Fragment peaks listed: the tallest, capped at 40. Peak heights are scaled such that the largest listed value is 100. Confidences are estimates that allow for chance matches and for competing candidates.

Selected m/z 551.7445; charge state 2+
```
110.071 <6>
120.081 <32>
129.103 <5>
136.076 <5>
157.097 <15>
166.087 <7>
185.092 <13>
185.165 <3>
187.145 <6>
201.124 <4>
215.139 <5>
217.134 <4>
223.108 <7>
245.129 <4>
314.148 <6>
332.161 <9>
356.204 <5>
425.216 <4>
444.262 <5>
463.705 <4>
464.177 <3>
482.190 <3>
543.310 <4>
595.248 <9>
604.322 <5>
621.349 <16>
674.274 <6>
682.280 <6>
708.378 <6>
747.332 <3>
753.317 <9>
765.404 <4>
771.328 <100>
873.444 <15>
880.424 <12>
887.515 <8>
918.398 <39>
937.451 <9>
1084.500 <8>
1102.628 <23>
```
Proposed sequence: SPFPSGSEHSA - 99%
Modifications: none
Chemical formula: C47H67N13O18
Calculated monoisotopic mass: 1101.4727 Da
Protein match: RNA polymerase II-associated factor 1 homolog (PAF1, Q8N7H5)
Organism: Homo sapiens
Neutral mass: 1101.474 Da
Annotated peaks:
y8: 771.328
y9: 918.398
imm. F: 120.081
a2: 157.097
b2: 185.092
y8-H2O: 753.317
b3: 332.161
int PSGSEH: 595.248
y7: 674.274
y3: 314.148
imm. H: 110.071
int PF-CO: 217.134
b9^2: 463.705
int PF: 245.129
Likely co-fragmented peptide: QRAPPASGDGF [z=2] - y1 166.087, y2 223.108, b3 356.204, y5 482.190, b6 621.349, b7 708.378, y8 747.332, b8 765.404, b9 880.424, b10 937.451

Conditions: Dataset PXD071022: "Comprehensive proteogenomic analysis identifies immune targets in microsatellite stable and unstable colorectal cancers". Sample source (organism): Homo sapiens. Conditions of this sample: material: primary tumor tissue (colon); clinical group: colorectal adenocarcinoma; extract: HLA class I peptides (W6/32 immunoprecipitation). No digest: the peptides were measured without adding a protease. The instrument was Orbitrap Ascend.